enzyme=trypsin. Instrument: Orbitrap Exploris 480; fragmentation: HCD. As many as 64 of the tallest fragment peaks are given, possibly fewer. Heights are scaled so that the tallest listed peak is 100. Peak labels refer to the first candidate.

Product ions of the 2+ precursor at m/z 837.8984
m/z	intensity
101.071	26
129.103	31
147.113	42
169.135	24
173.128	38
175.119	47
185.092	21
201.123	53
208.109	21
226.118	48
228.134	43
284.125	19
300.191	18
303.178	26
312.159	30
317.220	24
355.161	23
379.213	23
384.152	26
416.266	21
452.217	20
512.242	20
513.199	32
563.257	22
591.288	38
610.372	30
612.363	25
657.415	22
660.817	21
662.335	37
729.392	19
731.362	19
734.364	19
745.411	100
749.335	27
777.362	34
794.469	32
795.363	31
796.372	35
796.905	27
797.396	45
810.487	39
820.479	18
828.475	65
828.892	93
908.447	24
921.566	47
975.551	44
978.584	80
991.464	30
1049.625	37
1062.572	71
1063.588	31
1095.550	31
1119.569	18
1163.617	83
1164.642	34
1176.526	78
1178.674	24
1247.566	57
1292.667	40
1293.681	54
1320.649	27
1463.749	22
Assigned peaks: y1 +R = 175.119 | y3 +FG = 379.213 | y5 +PD = 591.288 | y6 +A = 662.335 | y7 +D = 777.362 | y9 +DV = 991.464 | y11 +GQ = 1176.526 | y12 +A = 1247.566 | b2 +SI = 201.123 | b3 +V = 300.191 | a2 = 173.128 | prec-H2O++ = 828.892 | internal-DAP = 284.125 | immonium Q = 101.071
Ranked matches:
* SIVQAGQDVDAPDFGR (90%)
Modifications: none
Formula: C71H111N21O26
Calculated monoisotopic mass: 1673.8009 Da
Explained intensity: 26%
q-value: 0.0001
Neutral mass: 1673.782 Da
Order not shown by the fragments: S1-I2, G6-Q7, D8-V9, P12-D13, F14-G15